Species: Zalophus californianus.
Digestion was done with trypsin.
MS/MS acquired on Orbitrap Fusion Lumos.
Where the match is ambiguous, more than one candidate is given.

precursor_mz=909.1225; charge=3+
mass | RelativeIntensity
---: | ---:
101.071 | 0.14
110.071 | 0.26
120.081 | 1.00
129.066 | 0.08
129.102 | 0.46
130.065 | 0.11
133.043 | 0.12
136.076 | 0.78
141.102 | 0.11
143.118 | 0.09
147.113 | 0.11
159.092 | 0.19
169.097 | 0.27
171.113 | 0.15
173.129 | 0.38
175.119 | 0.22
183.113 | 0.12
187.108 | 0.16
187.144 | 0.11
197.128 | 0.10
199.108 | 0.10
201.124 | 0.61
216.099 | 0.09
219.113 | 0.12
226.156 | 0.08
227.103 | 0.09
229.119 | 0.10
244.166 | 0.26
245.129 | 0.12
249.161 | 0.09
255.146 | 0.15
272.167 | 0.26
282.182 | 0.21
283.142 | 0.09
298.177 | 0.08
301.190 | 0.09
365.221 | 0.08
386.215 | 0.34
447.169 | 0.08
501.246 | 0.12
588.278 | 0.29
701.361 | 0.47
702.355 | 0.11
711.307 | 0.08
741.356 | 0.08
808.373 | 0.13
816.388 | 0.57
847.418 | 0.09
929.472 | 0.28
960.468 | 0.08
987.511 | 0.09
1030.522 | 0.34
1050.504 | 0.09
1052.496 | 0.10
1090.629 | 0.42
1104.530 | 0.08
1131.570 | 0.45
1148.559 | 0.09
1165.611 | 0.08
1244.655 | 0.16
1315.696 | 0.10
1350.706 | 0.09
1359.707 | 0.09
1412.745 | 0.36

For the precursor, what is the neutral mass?
Subtract 1.00728 from the m/z and multiply the result by 3: 2724.346 Da.

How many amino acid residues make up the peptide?
25 residues.

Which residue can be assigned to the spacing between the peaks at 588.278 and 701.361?
The gap comes to 113.083. The residue that fits is leucine or isoleucine (L/I), residue mass 113.084.

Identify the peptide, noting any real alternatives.
SLAFSC[Carbamidomethyl]AQLSTFPALTTLDLSDNPR
Confidence: 99%
Other candidates: none in contention

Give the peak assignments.
mz,ion
175.119,y1
386.215,y3
501.246,y4
588.278,y5
701.361,y6
816.388,y7
929.472,y8
1030.522,y9
1131.570,y10
1244.655,y11
1315.696,y12
1412.745,y13
201.124,b2
255.146,y2-17
183.113,b2-18
960.468,b9-18
173.129,a2
244.166,a3
141.102,internal PA-28
169.097,internal PA
219.113,internal AF
229.119,internal LD
245.129,internal FP
282.182,internal PAL
447.169,internal SC[Carbamidomethyl]AQ
101.071,imm(Q)
120.081,imm(F)
133.043,imm(C(cam))